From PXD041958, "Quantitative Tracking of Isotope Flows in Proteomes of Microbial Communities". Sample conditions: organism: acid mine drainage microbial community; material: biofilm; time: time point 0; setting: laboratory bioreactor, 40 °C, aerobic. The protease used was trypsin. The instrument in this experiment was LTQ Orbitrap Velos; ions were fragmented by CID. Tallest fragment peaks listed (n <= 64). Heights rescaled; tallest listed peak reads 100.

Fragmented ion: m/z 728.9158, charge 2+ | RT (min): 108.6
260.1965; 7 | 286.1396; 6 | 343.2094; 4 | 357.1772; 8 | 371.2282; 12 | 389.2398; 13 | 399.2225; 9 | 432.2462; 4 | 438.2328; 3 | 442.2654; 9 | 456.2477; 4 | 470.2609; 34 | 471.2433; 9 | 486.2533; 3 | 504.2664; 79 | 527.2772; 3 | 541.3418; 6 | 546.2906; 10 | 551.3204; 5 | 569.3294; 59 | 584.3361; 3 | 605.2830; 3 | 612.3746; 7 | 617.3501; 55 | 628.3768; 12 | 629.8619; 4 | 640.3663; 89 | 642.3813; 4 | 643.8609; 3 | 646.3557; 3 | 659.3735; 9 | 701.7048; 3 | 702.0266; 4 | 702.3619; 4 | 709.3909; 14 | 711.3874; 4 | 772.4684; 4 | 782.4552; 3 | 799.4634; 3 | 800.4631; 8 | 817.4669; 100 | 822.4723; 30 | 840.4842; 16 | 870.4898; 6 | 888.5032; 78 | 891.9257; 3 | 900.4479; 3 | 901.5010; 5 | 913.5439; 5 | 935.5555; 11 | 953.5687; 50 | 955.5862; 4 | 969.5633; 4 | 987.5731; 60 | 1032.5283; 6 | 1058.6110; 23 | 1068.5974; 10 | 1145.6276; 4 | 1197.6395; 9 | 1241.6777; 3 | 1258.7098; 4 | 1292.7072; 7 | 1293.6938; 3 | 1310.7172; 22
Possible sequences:
1. GIDLAVASIIN[Deamidated]ELK | almost certain, 99%
Modifications: deamidation on N11
Formula: C65H113N15O22
Calculated mass: 1455.8185 Da
Bonds covered: 11 of 13
Order not shown by the fragments: G1-I2, S8-I9
Peak labels:
ion	m/z
y2	260.1965
b3	286.1396
y3-H2O	371.2282
y3	389.2398
b4	399.2225
a5	442.2654
b5	470.2609
int IIN[Deamidated]E	471.2433
y4-H2O	486.2533
y4	504.2664
b6-H2O	551.3204
b6	569.3294
a7	612.3746
y5	617.3501
b7	640.3663
y12++	643.8609
b8-H2O	709.3909
y7-H2O	799.4634
y7	817.4669
b9-H2O	822.4723
b9	840.4842
y8-H2O	870.4898
y8	888.5032
b10-H2O	935.5555
b10	953.5687
y9-H2O	969.5633
y9	987.5731
y10	1058.6110
b11	1068.5974
b12	1197.6395
b13-H2O	1292.7072
b13-NH3	1293.6938
b13	1310.7172